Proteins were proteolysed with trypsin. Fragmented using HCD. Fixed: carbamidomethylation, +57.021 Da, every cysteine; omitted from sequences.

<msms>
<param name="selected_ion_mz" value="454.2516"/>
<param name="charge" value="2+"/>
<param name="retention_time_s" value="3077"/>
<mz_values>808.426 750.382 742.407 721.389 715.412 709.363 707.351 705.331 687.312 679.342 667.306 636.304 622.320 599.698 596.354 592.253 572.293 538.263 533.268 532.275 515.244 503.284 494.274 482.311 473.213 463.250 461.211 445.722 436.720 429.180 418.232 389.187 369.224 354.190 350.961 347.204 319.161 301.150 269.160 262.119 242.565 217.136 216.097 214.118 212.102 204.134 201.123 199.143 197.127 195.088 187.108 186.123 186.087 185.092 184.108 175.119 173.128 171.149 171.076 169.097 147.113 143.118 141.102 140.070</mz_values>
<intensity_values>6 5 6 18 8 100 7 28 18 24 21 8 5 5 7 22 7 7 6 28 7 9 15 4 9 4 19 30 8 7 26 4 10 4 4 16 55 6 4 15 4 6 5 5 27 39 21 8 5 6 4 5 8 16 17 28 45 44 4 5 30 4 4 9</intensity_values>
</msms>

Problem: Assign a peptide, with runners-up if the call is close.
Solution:
1. VVSQFTAR	99%

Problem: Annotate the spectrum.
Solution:
mz,ion
171.149,a2
175.119,y1
199.143,b2
347.204,y3
494.274,y4
622.320,y5
709.363,y6
808.426,y7

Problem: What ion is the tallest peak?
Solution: mz=709.363; ion=y6; description=the last 6 residues (SQFTAR), charge 1+

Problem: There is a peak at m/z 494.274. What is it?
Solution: The identity of the m/z 494.274 peak is y4: the last 4 residues (FTAR), charge 1+.